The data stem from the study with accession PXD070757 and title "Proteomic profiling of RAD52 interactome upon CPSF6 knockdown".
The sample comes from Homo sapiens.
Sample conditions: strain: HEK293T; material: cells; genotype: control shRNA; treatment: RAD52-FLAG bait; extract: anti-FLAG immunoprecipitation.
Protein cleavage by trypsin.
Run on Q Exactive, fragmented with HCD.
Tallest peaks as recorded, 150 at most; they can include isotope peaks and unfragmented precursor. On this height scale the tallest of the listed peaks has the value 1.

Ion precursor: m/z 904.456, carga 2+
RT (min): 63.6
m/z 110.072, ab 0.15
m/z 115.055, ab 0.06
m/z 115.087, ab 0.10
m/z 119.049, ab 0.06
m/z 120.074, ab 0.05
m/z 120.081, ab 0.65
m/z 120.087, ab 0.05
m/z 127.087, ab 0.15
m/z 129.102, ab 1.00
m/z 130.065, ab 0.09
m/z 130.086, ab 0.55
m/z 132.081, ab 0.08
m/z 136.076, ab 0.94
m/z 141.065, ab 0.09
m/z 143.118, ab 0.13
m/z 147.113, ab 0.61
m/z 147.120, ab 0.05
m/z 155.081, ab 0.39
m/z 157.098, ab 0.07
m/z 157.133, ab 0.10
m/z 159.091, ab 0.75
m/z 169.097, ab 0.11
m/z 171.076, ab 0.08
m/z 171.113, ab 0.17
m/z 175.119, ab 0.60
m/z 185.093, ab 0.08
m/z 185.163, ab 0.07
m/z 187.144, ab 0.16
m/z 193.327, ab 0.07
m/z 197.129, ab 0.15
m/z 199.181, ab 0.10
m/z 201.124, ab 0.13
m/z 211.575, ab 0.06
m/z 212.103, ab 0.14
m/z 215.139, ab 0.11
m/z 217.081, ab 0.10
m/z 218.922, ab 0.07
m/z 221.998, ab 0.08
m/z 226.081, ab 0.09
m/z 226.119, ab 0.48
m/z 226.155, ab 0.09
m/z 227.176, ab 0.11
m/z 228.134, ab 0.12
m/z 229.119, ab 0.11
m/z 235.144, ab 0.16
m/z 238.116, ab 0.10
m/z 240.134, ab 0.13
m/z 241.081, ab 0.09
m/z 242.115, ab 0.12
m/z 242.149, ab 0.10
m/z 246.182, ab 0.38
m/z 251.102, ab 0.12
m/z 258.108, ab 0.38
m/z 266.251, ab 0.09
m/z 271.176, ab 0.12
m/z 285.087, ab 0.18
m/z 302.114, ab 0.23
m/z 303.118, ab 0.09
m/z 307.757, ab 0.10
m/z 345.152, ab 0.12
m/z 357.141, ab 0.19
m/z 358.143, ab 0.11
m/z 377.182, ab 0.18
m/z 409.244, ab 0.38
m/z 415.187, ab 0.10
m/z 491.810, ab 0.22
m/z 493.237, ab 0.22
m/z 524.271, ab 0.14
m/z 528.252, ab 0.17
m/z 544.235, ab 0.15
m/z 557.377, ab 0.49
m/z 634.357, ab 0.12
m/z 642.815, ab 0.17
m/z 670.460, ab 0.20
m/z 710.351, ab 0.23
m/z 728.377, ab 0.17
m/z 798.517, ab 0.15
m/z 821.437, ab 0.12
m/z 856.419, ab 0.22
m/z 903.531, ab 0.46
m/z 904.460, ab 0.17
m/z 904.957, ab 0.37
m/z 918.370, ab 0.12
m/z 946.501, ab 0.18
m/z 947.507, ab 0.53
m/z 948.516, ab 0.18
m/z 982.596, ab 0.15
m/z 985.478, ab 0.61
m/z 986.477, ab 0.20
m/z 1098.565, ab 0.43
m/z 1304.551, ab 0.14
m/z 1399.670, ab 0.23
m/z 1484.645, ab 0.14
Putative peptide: RNEQSLQEIWDYVK, near certain, 99%
Calculated mass: 1806.8901 Da
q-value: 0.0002
Protein: LINE-1 retrotransposable element ORF1 protein (L1RE1, Q9UN81)
Order not fixed by the main ion series: R1-Q4, S5-L6
Annotation: 129.102 = y1-H2O, 130.086 = y1-NH3, 136.076 = Y immonium, 147.113 = y1, 159.091 = W immonium, 246.182 = y2, 409.244 = y3, 493.237 = b8^2, 524.271 = y4, 528.252 = b4, 642.815 = b10^2, 710.351 = y5, 728.377 = b6, 856.419 = b7, 985.478 = b8, 986.477 = b8 13C, 1098.565 = b9, 1399.670 = b11